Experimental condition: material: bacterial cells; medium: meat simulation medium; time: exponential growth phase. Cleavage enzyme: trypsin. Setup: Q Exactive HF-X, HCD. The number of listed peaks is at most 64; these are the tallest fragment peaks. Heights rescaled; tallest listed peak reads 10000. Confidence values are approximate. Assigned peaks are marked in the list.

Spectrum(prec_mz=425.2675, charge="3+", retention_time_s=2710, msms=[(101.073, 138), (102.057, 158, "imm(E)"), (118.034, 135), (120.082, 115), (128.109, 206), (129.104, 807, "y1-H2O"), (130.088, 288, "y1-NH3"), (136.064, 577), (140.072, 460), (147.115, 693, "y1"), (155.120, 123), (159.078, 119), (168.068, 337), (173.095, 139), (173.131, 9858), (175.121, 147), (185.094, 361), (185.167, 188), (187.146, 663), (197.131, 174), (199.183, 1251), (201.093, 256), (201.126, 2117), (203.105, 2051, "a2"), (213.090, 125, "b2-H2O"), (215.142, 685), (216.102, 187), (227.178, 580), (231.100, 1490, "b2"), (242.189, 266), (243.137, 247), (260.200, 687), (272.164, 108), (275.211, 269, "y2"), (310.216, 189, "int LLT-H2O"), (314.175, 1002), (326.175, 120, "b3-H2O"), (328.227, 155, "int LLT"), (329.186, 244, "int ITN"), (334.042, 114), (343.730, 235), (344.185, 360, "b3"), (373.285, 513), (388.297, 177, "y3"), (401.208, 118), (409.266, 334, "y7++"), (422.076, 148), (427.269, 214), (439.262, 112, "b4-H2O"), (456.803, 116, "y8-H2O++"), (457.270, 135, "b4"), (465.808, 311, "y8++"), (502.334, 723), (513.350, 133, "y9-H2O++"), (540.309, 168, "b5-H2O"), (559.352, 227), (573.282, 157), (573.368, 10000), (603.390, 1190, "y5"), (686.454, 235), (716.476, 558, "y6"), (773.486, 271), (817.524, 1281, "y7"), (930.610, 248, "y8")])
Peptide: TELLTITNLKK (prob. 99%)
Molecular formula: C57H104N14O18
Theoretical neutral mass: 1272.7653 Da
Precursor error: +12.0 ppm
Cleavages seen: 8 of 10
Taxon: Leuconostoc gelidum
Order not fixed by the main ion series: T1-E2, T7-N8